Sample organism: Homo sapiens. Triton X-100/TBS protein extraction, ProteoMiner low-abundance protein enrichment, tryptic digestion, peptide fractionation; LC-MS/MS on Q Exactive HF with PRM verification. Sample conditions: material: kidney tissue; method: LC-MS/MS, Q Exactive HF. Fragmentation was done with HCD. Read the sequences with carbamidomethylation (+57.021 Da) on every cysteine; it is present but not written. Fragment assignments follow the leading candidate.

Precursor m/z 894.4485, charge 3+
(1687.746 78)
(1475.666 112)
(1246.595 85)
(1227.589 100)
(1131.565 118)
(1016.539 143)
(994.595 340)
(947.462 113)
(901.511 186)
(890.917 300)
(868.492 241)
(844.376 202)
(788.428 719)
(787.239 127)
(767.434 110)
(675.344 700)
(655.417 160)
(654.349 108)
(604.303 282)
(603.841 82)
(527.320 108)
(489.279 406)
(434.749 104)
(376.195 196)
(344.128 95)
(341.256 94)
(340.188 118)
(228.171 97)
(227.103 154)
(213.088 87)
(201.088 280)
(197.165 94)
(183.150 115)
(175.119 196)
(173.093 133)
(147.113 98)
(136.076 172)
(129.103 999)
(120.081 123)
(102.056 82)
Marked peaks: 175.119 is y1; 376.195 is y3; 489.279 is y4; 604.303 is y5; 675.344 is y6; 788.428 is y7; 901.511 is y8; 1016.539 is y9; 1131.565 is y10; 1246.595 is y11; 1475.666 is y14; 1687.746 is y16; 844.376 is y16++; 1227.589 is y23++; 228.171 is b2; 341.256 is b3; 527.320 is b5; 655.417 is b6; 994.595 is b9; 603.841 is b11++; 890.917 is b17++; 947.462 is b18++; 213.088 is internal PD; 227.103 is internal PE; 340.188 is internal PEL; 102.056 is imm. E
Best hit: KVLGEKPELPDGGDDDDIIADISNR (0.99)
Modifications: none
Formula: C113H185N31O44
Explained intensity: 65%
Cleavages seen: 16 of 24
Protein match: Scinderin (SCIN, Q9Y6U3)
Organism: Homo sapiens
Observed mass: 2680.324 Da